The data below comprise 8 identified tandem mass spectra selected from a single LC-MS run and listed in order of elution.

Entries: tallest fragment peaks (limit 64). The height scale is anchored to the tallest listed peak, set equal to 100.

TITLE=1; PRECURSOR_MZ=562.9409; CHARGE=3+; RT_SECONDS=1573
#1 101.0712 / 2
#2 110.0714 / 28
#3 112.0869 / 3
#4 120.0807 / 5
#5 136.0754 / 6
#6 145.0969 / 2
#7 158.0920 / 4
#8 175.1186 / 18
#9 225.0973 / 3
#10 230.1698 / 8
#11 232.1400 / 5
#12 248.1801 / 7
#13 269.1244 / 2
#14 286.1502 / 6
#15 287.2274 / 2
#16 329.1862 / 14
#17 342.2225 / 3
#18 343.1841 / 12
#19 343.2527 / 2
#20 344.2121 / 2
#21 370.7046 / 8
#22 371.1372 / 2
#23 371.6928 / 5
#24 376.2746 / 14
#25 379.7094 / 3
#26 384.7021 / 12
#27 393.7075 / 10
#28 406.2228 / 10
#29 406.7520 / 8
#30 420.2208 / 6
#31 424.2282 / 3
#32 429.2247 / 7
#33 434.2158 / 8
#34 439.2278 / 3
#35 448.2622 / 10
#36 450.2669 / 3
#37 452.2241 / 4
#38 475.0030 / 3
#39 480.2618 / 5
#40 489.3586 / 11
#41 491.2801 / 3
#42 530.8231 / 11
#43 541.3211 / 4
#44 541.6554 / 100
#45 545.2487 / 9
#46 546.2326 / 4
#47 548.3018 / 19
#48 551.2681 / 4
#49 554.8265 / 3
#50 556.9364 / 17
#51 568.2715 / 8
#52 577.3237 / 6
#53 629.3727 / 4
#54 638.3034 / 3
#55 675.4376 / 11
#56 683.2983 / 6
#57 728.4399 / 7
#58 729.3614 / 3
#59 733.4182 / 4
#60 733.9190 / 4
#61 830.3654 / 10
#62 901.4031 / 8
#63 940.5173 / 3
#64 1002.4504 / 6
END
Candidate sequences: {"(+229.16)-NFGHTAFDEYTR": 0.99}
Neutral mass: 1685.801 Da
Identified fragments: 110.0714: immonium H; 112.0869: immonium R-NH3; 120.0807: immonium F; 136.0754: immonium Y; 158.0920: y1-NH3; 175.1186: y1; 230.1698: whole tag; 343.1841: b4^2+; 344.2121: b1; 384.7021: b5-H2O^2+; 393.7075: b5^2+; 420.2208: b6-H2O^2+; 429.2247: b6^2+; 439.2278: y3; 491.2801: b2; 548.3018: b3; 551.2681: b8-H2O^2+; 556.9364: p-H2O^3+; 568.2715: y4; 683.2983: y5; 830.3654: y6; 901.4031: y7; 1002.4504: y8

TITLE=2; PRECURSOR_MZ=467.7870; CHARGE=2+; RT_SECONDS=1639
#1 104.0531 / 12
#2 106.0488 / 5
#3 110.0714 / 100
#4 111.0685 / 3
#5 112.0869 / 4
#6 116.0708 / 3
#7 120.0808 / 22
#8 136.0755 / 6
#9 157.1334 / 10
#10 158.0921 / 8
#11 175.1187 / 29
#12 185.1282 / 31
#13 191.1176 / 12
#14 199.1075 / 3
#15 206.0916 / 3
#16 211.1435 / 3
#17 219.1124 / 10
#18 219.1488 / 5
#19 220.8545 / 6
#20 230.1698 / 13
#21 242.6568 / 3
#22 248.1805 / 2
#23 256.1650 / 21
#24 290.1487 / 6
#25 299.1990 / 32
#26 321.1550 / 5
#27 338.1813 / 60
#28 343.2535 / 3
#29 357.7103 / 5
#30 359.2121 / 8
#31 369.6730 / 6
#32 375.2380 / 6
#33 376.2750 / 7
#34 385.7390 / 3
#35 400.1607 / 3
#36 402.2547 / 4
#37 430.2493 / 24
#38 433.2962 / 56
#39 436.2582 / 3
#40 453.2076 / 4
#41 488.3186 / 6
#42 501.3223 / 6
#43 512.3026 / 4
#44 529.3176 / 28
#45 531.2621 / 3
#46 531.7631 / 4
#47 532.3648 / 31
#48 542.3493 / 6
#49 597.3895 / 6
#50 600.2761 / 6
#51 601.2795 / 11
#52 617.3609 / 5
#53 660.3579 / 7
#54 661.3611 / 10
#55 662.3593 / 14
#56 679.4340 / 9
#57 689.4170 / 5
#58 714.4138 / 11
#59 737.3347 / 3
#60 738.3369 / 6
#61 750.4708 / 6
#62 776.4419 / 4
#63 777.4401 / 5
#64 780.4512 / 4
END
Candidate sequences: {"(+229.16)-AAIGFAR": 0.90}
Neutral mass: 933.559 Da
Identified fragments: 112.0869: immonium R-NH3; 120.0808: immonium F; 158.0921: y1-NH3; 175.1187: y1; 230.1698: whole tag; 542.3493: b4; 689.4170: b5
Probable co-eluting peptide: (+229.16)-EAVMHFDYR (3+), giving 338.1813: y2; 430.2493: b2; 453.2076: y3; 529.3176: b3; 600.2761: y4; 660.3579: b4; 737.3347: y5

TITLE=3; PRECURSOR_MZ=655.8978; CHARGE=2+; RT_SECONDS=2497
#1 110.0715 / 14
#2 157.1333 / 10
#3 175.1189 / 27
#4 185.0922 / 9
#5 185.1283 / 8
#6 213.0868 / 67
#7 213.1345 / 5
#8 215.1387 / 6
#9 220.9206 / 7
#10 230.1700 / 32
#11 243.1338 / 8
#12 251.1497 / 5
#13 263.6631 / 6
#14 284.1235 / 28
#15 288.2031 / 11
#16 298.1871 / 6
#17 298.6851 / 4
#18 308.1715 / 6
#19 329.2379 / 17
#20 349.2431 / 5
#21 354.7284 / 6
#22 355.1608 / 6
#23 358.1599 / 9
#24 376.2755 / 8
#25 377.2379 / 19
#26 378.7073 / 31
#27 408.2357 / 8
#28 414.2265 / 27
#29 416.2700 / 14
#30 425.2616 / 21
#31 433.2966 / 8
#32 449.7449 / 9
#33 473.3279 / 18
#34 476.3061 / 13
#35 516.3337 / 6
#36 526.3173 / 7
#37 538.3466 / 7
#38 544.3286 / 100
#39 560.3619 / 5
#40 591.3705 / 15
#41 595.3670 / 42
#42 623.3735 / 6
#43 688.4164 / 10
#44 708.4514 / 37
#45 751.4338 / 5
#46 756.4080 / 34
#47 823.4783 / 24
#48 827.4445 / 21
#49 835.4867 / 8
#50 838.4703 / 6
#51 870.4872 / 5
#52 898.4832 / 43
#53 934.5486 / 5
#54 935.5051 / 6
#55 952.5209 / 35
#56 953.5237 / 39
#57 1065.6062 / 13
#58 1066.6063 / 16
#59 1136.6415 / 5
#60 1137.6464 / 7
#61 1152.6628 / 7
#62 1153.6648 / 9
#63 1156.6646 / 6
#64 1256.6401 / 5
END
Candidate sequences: {"(+229.16)-FVFGASPK(+229.16)": 0.90}
Neutral mass: 1309.781 Da
Identified fragments: 230.1700: whole tag; 349.2431: a1; 376.2755: y1; 377.2379: b1; 473.3279: y2; 476.3061: b2; 560.3619: y3; 623.3735: b3; 688.4164: y5; 751.4338: b5; 835.4867: y6; 838.4703: b6; 934.5486: y7
Probable co-eluting peptide: (+229.16)-VSQPDAAIEDIGIHIR (3+), giving 175.1189: y1; 288.2031: y2; 416.2700: b2; 425.2616: y3; 538.3466: y4; 544.3286: b3; 595.3670: y5; 708.4514: y6; 756.4080: b5; 823.4783: y7; 827.4445: b6; 898.4832: b7; 952.5209: y8; 1065.6062: y9; 1136.6415: y10

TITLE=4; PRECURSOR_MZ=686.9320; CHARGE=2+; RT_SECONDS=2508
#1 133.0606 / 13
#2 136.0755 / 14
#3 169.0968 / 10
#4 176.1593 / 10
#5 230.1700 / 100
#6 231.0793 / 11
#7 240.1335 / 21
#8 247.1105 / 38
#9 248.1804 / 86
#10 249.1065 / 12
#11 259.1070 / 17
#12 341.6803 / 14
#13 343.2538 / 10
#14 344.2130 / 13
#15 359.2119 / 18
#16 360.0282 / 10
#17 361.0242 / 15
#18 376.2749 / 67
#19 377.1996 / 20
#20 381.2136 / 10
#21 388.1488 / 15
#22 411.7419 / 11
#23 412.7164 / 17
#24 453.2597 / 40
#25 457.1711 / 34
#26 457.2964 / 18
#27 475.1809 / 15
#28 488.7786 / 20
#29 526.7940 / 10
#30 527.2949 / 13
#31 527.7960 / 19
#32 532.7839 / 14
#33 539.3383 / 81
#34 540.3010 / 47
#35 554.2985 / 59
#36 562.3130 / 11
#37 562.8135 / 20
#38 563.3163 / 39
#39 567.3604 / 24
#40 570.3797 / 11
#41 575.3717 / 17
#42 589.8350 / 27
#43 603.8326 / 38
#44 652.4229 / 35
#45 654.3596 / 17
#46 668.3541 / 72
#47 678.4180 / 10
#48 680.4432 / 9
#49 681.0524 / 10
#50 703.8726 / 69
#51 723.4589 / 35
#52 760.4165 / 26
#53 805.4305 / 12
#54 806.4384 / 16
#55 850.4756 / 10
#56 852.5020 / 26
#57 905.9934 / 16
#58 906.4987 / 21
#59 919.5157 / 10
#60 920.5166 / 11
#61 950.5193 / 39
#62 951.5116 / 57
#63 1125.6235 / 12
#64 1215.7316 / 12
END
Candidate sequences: {"(+229.16)-NLLDIAQK(+229.16)": 0.90}
Neutral mass: 1371.849 Da
Identified fragments: 230.1700: whole tag; 344.2130: b1; 376.2749: y1; 457.2964: b2; 570.3797: b3; 575.3717: y3; 678.4180: p-NH3^2+; 852.5020: b6-NH3

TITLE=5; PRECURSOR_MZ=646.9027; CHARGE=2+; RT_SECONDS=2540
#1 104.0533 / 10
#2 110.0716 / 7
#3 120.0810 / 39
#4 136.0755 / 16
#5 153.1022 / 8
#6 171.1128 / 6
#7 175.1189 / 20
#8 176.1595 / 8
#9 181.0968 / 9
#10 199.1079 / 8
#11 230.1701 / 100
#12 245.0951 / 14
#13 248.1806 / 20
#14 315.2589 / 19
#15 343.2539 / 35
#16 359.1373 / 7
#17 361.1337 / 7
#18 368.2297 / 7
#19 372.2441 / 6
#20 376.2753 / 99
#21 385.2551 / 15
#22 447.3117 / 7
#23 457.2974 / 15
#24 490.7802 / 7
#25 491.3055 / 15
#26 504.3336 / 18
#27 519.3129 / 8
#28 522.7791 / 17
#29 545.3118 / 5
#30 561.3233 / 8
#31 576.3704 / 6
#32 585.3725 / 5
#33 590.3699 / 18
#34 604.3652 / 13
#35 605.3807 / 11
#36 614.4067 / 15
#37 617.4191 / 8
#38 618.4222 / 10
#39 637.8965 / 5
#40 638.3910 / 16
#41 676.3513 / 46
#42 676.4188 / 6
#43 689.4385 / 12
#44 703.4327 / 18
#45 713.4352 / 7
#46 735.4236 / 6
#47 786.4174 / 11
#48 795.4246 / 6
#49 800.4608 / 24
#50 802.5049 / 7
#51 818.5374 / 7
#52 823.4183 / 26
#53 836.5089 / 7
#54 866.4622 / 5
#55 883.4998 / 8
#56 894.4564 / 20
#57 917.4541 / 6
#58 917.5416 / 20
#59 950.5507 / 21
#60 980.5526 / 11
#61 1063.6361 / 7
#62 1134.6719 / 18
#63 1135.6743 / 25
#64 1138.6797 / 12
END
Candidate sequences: {"(+229.16)-INFVVDK(+229.16)": 0.99}
Neutral mass: 1291.791 Da
Identified fragments: 120.0810: immonium F; 230.1701: whole tag; 315.2589: a1; 343.2539: b1; 376.2753: y1; 457.2974: b2; 491.3055: y2; 576.3704: a3; 590.3699: y3; 604.3652: b3; 637.8965: p-H2O^2+; 638.3910: p-NH3^2+; 689.4385: y4; 703.4327: b4; 802.5049: b5; 836.5089: y5; 950.5507: y6

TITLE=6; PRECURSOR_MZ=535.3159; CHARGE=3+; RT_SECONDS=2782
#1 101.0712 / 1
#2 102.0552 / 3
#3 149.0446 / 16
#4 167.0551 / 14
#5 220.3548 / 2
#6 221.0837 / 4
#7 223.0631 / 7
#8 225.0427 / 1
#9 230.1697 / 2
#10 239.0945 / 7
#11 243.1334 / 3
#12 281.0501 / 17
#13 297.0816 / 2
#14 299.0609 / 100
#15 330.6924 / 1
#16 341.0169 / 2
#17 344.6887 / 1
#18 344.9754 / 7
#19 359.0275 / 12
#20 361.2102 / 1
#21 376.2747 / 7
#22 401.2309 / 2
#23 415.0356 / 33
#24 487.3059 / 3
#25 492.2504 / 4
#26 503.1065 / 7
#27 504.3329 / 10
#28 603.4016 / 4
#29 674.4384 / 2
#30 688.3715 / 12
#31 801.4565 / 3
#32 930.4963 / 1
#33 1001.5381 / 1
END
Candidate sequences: {"(+229.16)-MMPVIEAVQK(+229.16)": 0.99}
Neutral mass: 1602.926 Da
Identified fragments: 101.0712: immonium Q; 102.0552: immonium E; 230.1697: whole tag; 361.2102: b1; 376.2747: y1; 487.3059: y2-NH3; 492.2504: b2; 504.3329: y2; 603.4016: y3; 674.4384: y4; 688.3715: b4; 801.4565: b5; 930.4963: b6; 1001.5381: b7

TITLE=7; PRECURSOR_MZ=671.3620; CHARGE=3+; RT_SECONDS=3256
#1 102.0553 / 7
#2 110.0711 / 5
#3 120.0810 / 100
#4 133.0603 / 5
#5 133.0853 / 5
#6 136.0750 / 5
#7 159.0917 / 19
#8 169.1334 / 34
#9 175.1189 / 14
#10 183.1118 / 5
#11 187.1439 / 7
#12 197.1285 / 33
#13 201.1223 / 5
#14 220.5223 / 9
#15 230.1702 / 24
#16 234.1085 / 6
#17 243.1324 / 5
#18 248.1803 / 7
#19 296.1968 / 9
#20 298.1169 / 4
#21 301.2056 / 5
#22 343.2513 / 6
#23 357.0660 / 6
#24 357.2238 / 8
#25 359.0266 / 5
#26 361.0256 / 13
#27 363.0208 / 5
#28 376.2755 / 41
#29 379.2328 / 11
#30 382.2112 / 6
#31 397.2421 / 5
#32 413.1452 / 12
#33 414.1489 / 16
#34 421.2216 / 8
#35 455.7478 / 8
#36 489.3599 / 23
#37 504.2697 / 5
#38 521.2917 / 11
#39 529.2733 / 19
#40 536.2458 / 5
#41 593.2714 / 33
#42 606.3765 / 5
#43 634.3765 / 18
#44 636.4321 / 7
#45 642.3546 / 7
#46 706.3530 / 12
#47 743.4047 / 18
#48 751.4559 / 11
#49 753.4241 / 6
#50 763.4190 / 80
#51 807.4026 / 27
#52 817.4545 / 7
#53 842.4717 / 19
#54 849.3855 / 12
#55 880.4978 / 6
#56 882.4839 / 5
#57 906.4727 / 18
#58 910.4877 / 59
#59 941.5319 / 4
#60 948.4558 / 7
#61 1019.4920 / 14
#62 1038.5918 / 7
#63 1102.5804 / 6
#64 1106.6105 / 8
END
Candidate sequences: {"(+229.16)-AYGLEFPVVTIGDM(+15.99)VR": 0.99}
Neutral mass: 2011.064 Da
Identified fragments: 102.0553: immonium E; 120.0810: immonium F; 136.0750: immonium Y; 169.1334: int PV-CO; 175.1189: y1; 183.1118: int VT-H2O; 197.1285: int PV; 201.1223: int VT; 230.1702: whole tag; 243.1324: int LE; 296.1968: int PVV; 301.2056: b1; 357.2238: y3-CH4SO; 397.2421: int PVVT; 421.2216: y3; 521.2917: b3; 529.2733: y5-CH4SO; 536.2458: y4; 593.2714: y5; 606.3765: a4; 634.3765: b4; 642.3546: y6-CH4SO; 706.3530: y6; 743.4047: y7-CH4SO; 763.4190: b5; 807.4026: y7; 842.4717: y8-CH4SO; 906.4727: y8; 910.4877: b6; 1038.5918: y10-CH4SO; 1106.6105: b8

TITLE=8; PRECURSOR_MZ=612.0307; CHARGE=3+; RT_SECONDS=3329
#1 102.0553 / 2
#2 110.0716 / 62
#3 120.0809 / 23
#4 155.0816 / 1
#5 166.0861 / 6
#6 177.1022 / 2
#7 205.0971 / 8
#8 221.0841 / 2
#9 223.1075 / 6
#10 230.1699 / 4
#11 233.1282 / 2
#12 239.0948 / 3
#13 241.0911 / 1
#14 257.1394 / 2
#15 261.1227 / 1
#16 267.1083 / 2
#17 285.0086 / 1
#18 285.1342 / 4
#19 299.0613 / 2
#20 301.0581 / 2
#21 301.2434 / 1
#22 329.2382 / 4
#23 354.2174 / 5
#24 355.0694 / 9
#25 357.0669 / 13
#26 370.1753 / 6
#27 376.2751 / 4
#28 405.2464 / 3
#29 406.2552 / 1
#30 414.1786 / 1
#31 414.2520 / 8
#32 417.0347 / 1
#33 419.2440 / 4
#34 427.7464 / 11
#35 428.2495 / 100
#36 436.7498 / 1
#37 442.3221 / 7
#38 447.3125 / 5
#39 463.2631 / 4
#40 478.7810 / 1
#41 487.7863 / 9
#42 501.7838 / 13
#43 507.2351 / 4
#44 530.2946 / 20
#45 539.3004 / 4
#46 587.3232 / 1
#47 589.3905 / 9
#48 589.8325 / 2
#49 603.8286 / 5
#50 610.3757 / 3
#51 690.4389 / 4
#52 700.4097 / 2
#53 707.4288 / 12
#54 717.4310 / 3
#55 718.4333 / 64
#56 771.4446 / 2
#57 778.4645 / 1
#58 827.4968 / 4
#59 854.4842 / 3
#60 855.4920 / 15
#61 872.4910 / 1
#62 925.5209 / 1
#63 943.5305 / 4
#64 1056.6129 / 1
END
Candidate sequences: {"(+229.16)-LDELATALAPYAK(+229.16)": 0.90}
Neutral mass: 1833.070 Da
Identified fragments: 102.0553: immonium E; 230.1699: whole tag; 354.2174: y4^2+; 376.2751: y1; 447.3125: y2; 587.3232: b3; 610.3757: y3; 700.4097: b4; 707.4288: y4; 771.4446: b5; 778.4645: y5; 854.4842: b6-H2O; 872.4910: b6; 925.5209: b7-H2O; 943.5305: b7; 1056.6129: b8

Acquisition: The biological material was derived from Oceanidesulfovibrio marinus. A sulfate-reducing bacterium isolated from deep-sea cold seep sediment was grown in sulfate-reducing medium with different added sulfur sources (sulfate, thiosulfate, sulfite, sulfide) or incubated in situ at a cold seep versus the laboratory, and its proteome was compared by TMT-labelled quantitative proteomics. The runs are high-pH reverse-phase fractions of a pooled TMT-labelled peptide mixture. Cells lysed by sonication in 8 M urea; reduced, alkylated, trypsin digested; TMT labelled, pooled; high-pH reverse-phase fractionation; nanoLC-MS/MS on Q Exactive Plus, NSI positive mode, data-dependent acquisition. Recorded for this sample: run type: fraction series; strain: CS1; material: cells. Digestion: trypsin. Recorded with HCD fragmentation (instrument: Q Exactive Plus).